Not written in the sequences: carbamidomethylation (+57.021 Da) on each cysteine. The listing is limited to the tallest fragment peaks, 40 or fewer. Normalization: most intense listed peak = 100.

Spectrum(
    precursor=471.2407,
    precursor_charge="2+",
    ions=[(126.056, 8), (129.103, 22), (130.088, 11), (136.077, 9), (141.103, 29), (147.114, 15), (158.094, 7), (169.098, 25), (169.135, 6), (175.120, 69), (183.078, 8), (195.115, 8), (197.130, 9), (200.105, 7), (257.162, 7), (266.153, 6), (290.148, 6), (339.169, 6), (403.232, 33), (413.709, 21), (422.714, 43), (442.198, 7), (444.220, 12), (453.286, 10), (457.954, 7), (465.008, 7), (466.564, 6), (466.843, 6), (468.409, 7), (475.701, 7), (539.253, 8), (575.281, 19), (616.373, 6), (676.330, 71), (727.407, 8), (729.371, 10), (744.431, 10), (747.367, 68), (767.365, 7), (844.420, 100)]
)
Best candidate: PPATGDIDR (prob. 99%)
Molecular formula: C39H64N12O15
Calculated monoisotopic mass: 940.4614 Da
Precursor mass error: +5.8 ppm
Bonds covered: 7 of 8
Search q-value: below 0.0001
Source protein: Serine/threonine-protein phosphatase PP2A-5 catalytic subunit (PP2A5, O04951)
Matched peaks: 141.103 = int PA-CO, 158.094 = y1-NH3, 169.098 = int PA, 175.120 = y1, 195.115 = b2, 266.153 = b3, 290.148 = y2, 403.232 = y3, 413.709 = y8-H2O²⁺, 422.714 = y8²⁺, 442.198 = int PATGD, 539.253 = b6, 575.281 = y5, 676.330 = y6, 747.367 = y7, 767.365 = b8, 844.420 = y8

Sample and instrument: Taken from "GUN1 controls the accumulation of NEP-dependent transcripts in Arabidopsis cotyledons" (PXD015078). Taxonomy: Arabidopsis thaliana. Recorded for this sample: strain: Col-0; genotype: wild type; material: seedlings (cotyledons); treatment: lincomycin; time: 6 days after sowing; extract: soluble protein fraction. The digesting enzyme was trypsin. Measured on Q Exactive.